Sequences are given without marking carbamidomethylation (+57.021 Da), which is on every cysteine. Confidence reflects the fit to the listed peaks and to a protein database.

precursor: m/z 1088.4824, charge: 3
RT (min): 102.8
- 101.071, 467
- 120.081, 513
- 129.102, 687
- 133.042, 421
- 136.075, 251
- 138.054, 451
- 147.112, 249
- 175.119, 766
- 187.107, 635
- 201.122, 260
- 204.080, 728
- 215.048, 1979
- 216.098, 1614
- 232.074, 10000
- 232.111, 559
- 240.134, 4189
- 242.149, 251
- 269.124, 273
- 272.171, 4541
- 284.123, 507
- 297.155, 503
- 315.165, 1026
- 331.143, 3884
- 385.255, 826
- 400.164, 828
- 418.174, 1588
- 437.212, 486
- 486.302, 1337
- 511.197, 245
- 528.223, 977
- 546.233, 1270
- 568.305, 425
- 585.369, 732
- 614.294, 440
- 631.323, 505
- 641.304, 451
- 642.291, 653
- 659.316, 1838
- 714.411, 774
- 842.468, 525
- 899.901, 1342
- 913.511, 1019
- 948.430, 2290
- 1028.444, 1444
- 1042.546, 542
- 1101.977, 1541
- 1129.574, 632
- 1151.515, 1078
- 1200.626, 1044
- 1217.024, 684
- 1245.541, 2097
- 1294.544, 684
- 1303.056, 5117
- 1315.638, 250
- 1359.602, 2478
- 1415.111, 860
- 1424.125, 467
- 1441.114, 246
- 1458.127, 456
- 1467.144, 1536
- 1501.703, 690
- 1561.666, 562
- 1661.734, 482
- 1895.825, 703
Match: ACVSQLN[Deamidated]GMVFCPHCGEDASEAQEVTIPR, high, 99%
PTMs: deamidation on N7; Calculated mass: 3262.4152 Da; Precursor error: +3.1 ppm; Matched intensity: 83%; Measured neutral mass: 3262.425 Da
Identified fragments:
- 101.071, 467 <imm. Q>
- 120.081, 513 <imm. F>
- 129.102, 687 <?>
- 133.042, 421 <imm. C(cam)>
- 136.075, 251 <?>
- 138.054, 451 <?>
- 147.112, 249 <?>
- 175.119, 766 <y1>
- 187.107, 635 <internal-VS>
- 201.122, 260 <internal-VT>
- 204.080, 728 <a2>
- 215.048, 1979 <?>
- 216.098, 1614 <internal-SQ>
- 232.074, 10000 <b2>
- 232.111, 559 <?>
- 240.134, 4189 <?>
- 242.149, 251 <internal-QL>
- 269.124, 273 <?>
- 272.171, 4541 <y2>
- 284.123, 507 <?>
- 297.155, 503 <internal-VSQ-H2O>
- 315.165, 1026 <internal-VSQ>
- 331.143, 3884 <b3>
- 385.255, 826 <y3>
- 400.164, 828 <b4-H2O>
- 418.174, 1588 <b4>
- 437.212, 486 <?>
- 486.302, 1337 <y4>
- 511.197, 245 <?>
- 528.223, 977 <b5-H2O>
- 546.233, 1270 <b5>
- 568.305, 425 <?>
- 585.369, 732 <y5>
- 614.294, 440 <?>
- 631.323, 505 <a6>
- 641.304, 451 <b6-H2O>
- 642.291, 653 <b6-NH3>
- 659.316, 1838 <b6>
- 714.411, 774 <y6>
- 842.468, 525 <y7>
- 899.901, 1342 <y16++>
- 913.511, 1019 <y8>
- 948.430, 2290 <y17++>
- 1028.444, 1444 <y18++>
- 1042.546, 542 <y9>
- 1101.977, 1541 <y19++>
- 1129.574, 632 <y10>
- 1151.515, 1078 <y20++>
- 1200.626, 1044 <y11>
- 1217.024, 684 <y21++>
- 1245.541, 2097 <y22++>
- 1294.544, 684 <y23-NH3++>
- 1303.056, 5117 <y23++>
- 1315.638, 250 <y12>
- 1359.602, 2478 <y24++>
- 1415.111, 860 <y25-NH3++>
- 1424.125, 467 <?>
- 1441.114, 246 <?>
- 1458.127, 456 <y26-H2O++>
- 1467.144, 1536 <y26++>
- 1501.703, 690 <y14>
- 1561.666, 562 <?>
- 1661.734, 482 <y15>
- 1895.825, 703 <?>

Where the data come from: Organism(s): Homo sapiens. The sample: method: strong cation exchange fractionation; extract: strong cation exchange peptide fraction; fraction: SCX fraction 4. Digestion of the proteins employed trypsin. Precursor fragmentation: HCD.